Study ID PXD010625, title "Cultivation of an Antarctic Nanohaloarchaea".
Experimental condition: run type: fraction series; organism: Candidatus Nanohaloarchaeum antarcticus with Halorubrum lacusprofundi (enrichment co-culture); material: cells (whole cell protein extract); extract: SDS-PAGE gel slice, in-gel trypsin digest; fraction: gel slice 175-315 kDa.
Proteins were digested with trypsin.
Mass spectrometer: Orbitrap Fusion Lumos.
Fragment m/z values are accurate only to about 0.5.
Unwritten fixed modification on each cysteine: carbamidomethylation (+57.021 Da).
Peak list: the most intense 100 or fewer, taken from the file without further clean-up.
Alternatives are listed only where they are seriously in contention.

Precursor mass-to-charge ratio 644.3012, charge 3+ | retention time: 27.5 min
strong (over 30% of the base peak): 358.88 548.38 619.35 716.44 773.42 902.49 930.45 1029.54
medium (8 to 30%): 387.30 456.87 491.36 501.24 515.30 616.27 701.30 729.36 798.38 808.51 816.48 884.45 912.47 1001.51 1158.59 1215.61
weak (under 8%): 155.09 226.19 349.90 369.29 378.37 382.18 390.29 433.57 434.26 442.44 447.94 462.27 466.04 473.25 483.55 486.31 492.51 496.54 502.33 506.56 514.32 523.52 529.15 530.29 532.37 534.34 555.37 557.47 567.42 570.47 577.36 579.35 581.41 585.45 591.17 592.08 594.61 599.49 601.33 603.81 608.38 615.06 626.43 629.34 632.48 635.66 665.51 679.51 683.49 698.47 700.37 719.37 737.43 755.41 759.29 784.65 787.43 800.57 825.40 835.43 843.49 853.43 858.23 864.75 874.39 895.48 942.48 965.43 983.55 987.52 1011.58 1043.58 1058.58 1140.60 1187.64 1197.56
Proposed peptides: {"SFEHDLSNVEGPAGTTNR": "secure, 99%"}
Modifications: none; Formula: C80H123N25O31; Explained intensity: 72%; Cleavages seen: 12 of 17; Observed mass: 1929.882 Da; Termini: one end was not made by the enzyme
Marked peaks: 358.88 [y7^2], 387.30 [y8^2], 390.29 [y3], 456.87 [b8-H2O^2], 491.36 [y4], 501.24 [b4], 502.33 [b4 iso1], 515.30 [b9^2], 530.29 [y5-H2O], 548.38 [y5], 601.33 [y6-H2O], 608.38 [b11^2], 616.27 [b5], 619.35 [y6], 701.30 [a6], 716.44 [y7], 729.36 [b6], 755.41 [y8-H2O], 773.42 [y8], 798.38 [b7-H2O], 816.48 [b7], 884.45 [y9-H2O], 902.49 [y9], 912.47 [b8-H2O], 930.45 [b8], 1001.51 [y10], 1029.54 [b9], 1140.60 [b10-H2O], 1158.59 [b10], 1197.56 [b11-H2O], 1215.61 [b11]